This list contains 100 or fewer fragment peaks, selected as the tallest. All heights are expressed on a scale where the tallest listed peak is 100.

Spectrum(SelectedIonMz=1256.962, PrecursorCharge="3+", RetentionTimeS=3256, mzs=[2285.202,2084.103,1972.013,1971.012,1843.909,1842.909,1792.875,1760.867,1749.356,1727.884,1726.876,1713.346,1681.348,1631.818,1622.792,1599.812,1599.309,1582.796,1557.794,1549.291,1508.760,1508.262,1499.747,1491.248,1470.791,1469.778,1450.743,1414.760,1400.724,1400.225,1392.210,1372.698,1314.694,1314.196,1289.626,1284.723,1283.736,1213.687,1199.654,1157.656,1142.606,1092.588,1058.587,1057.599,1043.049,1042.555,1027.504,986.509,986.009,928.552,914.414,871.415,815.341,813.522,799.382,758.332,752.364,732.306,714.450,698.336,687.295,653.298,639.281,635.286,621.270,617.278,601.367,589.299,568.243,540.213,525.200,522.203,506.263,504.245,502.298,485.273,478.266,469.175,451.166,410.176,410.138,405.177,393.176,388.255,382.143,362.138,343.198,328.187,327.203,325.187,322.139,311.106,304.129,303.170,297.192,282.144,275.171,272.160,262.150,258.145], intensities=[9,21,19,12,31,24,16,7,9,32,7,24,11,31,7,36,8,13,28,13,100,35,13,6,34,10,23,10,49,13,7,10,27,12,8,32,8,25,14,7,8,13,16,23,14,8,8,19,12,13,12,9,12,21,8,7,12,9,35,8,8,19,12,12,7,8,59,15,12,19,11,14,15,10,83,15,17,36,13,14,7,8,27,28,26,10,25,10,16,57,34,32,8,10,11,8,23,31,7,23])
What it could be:
#1 AISAYMVDTGDTELTVLKSGAEGSSEVEN[+0.9840]VIVNLQK | 0.90
Mods: deamidation on N29; Explained intensity: 55%; Cleavages seen: 12 of 35; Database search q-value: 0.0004; Protein match: Prepilin-type N-terminal cleavage/methylation domain-containing protein (Cthe_1104, A3DEF7); Species: Acetivibrio thermocellus
Annotated peaks: 258.145 [y2-NH3], 272.160 [b3], 275.171 [y2], 304.129 [internal SAY-H2O], 322.139 [internal SAY], 325.187 [b4-H2O], 327.203 [internal IVN], 328.187 [internal N[+0.9840]VI], 343.198 [b4], 388.255 [y3], 478.266 [a5], 485.273 [y4-NH3], 502.298 [y4], 506.263 [b5], 601.367 [y5], 714.450 [y6], 813.522 [y7], 928.552 [y8], 986.009 [y19-H2O++], 986.509 [y19-NH3++], 1042.555 [y20-H2O++], 1043.049 [y20-NH3++], 1057.599 [y9], 1142.606 [y22-H2O++], 1314.196 [y25-H2O++], 1314.694 [y25-NH3++], 1400.225 [y27-H2O++], 1400.724 [y27-NH3++], 1450.743 [y28-H2O++], 1499.747 [y14-NH3], 1508.262 [y29-H2O++], 1508.760 [y29-NH3++], 1557.794 [y30-H2O++], 1749.356 [y33++], 1792.875 [y34++], 1842.909 [y18-H2O], 1843.909 [y18-NH3], 1971.012 [y19-H2O], 1972.013 [y19-H2O isotope], 2084.103 [y20-H2O], 2285.202 [y22-NH3]

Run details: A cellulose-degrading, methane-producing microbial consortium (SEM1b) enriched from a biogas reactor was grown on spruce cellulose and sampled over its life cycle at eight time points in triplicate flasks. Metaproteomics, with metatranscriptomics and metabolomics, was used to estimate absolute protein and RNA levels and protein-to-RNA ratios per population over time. Conditions of this sample: organism: SEM1b microbial consortium (Ruminiclostridium thermocellum, Coprothermobacter proteolyticus, Methanothermobacter thermautotrophicus and others); material: cells from culture; medium: spruce cellulose medium; time: 13 h. The digestion used trypsin. Instrument: Q Exactive; fragmentation: HCD.